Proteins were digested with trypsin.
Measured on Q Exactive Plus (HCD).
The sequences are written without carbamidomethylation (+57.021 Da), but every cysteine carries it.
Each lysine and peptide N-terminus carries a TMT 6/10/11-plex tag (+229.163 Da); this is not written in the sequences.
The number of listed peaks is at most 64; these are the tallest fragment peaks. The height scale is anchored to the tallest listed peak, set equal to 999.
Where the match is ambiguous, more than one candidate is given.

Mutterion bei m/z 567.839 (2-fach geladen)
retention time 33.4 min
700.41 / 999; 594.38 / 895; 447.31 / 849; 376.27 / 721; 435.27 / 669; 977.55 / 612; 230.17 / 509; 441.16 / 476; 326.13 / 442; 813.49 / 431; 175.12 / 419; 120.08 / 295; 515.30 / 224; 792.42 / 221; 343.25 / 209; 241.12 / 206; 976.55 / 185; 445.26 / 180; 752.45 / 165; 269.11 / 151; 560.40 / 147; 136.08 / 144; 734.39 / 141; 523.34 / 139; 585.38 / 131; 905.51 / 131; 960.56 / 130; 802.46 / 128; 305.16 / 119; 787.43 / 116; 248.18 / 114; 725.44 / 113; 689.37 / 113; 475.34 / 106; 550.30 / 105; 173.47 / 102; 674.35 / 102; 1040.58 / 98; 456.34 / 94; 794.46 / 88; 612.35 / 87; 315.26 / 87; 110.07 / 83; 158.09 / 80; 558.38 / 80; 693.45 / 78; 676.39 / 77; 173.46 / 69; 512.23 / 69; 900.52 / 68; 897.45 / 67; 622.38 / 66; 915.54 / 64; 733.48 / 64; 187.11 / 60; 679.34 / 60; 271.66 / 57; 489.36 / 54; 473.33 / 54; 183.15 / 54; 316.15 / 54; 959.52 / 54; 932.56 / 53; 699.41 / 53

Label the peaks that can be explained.
175.12 y1 +R; 435.27 y3 +LF; 550.30 y4 +D; 679.34 y5 +E; 792.42 y6 +I; 343.25 b1 +L; 456.34 b2 +I; 585.38 b3 +E; 700.41 b4 +D; 813.49 b5 +L; 960.56 b6 +F; 158.09 y1-NH3; 305.16 y2-NH3; 315.26 a1; 932.56 a6; 120.08 F immonium; 230.17 whole tag

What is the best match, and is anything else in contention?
{"LIEDLFR": "very strong, 99%"}
Further peaks fit a co-eluting peptide: GIDPLSLDVLAK, 3+, precursor 567.02. Ions: 376.27 y1; 447.31 y2; 515.30 b3; 560.40 y3; 612.35 b4; 725.44 b5; 1040.58 b8